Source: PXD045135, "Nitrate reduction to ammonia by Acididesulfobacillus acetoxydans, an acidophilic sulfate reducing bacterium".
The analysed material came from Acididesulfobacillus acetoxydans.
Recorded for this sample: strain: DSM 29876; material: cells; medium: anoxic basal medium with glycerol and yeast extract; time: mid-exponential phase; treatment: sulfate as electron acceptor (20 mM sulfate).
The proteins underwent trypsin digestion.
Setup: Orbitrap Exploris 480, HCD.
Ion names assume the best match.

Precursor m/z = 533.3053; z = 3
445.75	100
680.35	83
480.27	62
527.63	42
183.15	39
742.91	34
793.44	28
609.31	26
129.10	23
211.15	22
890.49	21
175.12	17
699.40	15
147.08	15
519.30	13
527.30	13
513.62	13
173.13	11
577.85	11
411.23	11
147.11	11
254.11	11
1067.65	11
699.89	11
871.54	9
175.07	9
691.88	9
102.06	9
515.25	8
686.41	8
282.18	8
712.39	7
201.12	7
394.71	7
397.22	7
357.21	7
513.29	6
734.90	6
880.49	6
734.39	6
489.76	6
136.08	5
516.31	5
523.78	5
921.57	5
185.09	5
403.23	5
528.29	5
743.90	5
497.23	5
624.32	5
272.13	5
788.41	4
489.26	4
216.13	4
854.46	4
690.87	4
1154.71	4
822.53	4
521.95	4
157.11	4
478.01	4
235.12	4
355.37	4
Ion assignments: 102.06 immonium E, 129.10 y1-H2O, 147.11 y1, 173.13 a2, 201.12 b2, 403.23 y4, 516.31 y5, 527.30 prec-H2O³⁺, 527.63 prec-NH3³⁺, 577.85 y12²⁺, 686.41 y7, 690.87 b14²⁺, 699.40 y14²⁺, 734.39 y15-NH3²⁺, 742.91 y15²⁺, 871.54 y9, 1067.65 y11, 1154.71 y12
Possible sequences:
1) ISNESPVGKAVLGQAK (prob. 99%)
Matched intensity: 26% | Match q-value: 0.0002 | Protein match: Transcription elongation factor GreA (greA, A0A8S0XAJ1) | Location: 120-135 | Species: Acididesulfobacillus acetoxydans | Measured neutral mass: 1596.894 Da | Order not shown by the fragments: N3-E4, P6-V7, G8-K9, A10-V11, G13-Q14